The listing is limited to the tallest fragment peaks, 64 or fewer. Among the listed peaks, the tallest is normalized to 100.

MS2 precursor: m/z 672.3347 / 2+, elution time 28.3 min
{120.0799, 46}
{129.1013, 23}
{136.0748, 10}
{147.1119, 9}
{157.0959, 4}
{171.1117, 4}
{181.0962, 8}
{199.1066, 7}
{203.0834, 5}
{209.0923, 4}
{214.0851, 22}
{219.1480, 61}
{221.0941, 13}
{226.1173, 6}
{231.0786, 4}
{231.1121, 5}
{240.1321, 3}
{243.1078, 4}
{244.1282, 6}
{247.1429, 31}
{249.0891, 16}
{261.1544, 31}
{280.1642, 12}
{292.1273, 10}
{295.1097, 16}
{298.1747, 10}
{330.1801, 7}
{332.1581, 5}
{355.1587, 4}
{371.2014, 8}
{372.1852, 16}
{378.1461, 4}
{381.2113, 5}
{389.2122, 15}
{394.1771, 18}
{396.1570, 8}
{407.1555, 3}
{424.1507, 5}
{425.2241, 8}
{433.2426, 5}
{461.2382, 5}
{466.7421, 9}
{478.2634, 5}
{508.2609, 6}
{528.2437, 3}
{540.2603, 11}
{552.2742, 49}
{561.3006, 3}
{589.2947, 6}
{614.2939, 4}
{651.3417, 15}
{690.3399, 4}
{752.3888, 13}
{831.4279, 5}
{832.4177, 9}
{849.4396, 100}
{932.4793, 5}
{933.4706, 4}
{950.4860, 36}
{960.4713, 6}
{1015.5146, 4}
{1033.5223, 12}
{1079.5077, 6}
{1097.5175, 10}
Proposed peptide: VFM[Oxidation]TPTVYQNK
Assignment confidence: 0.99
Chemical formula: C61H94N14O18S; Intensity explained: 86%; Cleavages seen: 9 of 10; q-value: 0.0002; Source protein: Pyridoxal-dependent decarboxylase (Fjoh_1514, A5FJS8); Residues: 426-436; Protein's organism: Flavobacterium johnsoniae
Peak assignments:
147.11 y1
261.15 y2
389.21 y3
552.27 y4
651.34 y5
752.39 y6
849.44 y7
425.22 y7 2+
950.49 y8
1097.52 y9
247.14 b2
394.18 b3
129.10 y1-H2O
244.13 y2-NH3
371.20 y3-H2O
372.19 y3-NH3
831.43 y7-H2O
832.42 y7-NH3
932.48 y8-H2O
933.47 y8-NH3
466.74 y8-H2O 2+
1033.52 y9-CH4SO
1079.51 y9-H2O
540.26 y9-H2O 2+
330.18 b3-CH4SO
219.15 a2
171.11 int TP-CO
181.10 int TP-H2O
199.11 int TP
221.09 int M[Oxidation]T-CO
231.08 int M[Oxidation]T-H2O
243.11 int QN
249.09 int M[Oxidation]T
280.16 int PTV-H2O
292.13 int YQ
295.11 int FM[Oxidation]
298.17 int PTV
378.15 int FM[Oxidation]T-H2O
396.16 int FM[Oxidation]T
461.24 int PTVY
589.29 int PTVYQ
120.08 Imm-F
136.07 Imm-Y

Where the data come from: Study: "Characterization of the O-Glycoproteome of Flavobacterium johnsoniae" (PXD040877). Species of origin: Flavobacterium johnsoniae UW101. The enzyme used for digestion was trypsin. Mass spectrometer used: Orbitrap Fusion Lumos.